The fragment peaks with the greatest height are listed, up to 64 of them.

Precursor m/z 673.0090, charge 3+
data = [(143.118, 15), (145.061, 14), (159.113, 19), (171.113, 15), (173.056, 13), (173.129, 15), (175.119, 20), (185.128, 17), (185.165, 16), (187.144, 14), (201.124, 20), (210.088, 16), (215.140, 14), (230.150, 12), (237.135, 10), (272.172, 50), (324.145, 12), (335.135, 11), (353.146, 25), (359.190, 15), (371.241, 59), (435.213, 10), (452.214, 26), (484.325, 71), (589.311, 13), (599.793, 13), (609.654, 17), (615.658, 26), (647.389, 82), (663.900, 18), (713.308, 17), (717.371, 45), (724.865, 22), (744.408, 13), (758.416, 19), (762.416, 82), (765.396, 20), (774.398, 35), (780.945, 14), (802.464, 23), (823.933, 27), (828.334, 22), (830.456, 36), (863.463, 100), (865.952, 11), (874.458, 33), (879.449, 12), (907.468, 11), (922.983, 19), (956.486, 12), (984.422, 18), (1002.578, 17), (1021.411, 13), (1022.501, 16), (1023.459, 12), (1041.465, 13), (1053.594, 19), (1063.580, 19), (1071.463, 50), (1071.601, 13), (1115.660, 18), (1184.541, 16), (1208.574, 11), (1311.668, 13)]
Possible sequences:
1. DGPTVVHTM[+15.9949]SLTDYIVPR: 0.99
Modifications: oxidation on M9
Formula: C88H141N23O29S
Backbone bonds with an ion: 15 of 17
Organism: Drosophila melanogaster
Neutral mass: 2016.005 Da
Residues whose order the peaks leave open: D1-G2, T8-M9
Explained peaks: 145.061 = a(2) | 173.056 = b(2) | 173.129 = internal TV-28 | 175.119 = y(1) | 187.144 = internal LT-28 | 201.124 = internal TV | 215.140 = internal LT | 237.135 = internal VH | 272.172 = y(2) | 353.146 = b(4)-18 | 371.241 = y(3) | 452.214 = b(5)-18 | 484.325 = y(4) | 615.658 = y(16)^3 | 647.389 = y(5) | 724.865 = y(12)^2 | 744.408 = y(6)-18 | 762.416 = y(6) | 765.396 = y(13)-18^2 | 774.398 = y(13)^2 | 823.933 = y(14)^2 | 863.463 = y(7) | 865.952 = y(15)-17^2 | 874.458 = y(15)^2 | 922.983 = y(16)^2 | 1023.459 = b(10)-18 | 1041.465 = b(10) | 1063.580 = y(9) | 1311.668 = y(11)

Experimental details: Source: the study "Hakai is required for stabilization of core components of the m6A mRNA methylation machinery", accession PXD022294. The sample comes from Drosophila melanogaster. Sample conditions: strain: S2R+; material: cells; silac mix: Hakai knockdown (heavy) vs lacZ control knockdown (light), forward. The digesting enzyme was trypsin. Run on Q Exactive Plus, fragmented with HCD.